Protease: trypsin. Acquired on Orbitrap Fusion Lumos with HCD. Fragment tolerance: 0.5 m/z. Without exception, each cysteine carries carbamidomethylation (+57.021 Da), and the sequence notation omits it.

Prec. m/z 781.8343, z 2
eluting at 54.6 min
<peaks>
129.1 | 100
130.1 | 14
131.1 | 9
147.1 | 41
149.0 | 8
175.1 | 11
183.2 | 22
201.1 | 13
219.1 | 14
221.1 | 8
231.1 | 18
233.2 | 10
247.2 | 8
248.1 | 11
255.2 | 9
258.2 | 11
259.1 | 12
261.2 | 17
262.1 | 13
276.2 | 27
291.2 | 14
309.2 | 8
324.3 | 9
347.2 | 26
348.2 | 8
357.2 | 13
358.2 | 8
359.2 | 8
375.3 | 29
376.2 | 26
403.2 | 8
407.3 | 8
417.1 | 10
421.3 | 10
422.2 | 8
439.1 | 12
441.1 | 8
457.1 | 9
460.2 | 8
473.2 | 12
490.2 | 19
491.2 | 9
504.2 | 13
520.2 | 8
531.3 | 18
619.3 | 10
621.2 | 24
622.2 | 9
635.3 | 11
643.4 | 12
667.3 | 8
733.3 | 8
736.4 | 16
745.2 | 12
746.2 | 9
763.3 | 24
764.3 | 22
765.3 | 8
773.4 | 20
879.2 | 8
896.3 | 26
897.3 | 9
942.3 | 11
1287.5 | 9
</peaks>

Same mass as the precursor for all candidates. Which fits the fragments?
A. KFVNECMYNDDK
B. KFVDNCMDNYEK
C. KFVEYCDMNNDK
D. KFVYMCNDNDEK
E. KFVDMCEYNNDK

C
The b and y ions that match come to 7 for A, 7 for B, 13 for C, 4 for D and 9 for E.

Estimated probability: 99%
Assignments: 129.1 = y1-H2O+, 147.1 = y1+, 248.1 = a2+, 258.2 = b2-H2O+, 259.1 = b2-NH3+, 262.1 = y2+, 276.2 = b2+, 347.2 = a3+, 357.2 = b3-H2O+, 359.2 = y3-NH3+, 375.3 = b3+, 376.2 = y3+, 473.2 = y4-NH3+, 490.2 = y4+, 491.2 = y4+ 13C, 504.2 = b4+, 621.2 = y5+, 622.2 = y5+ 13C, 667.3 = b5+, 736.4 = y6+, 879.2 = y7-NH3+, 896.3 = y7+, 897.3 = y7+ 13C, 942.3 = b7+, 1287.5 = y10+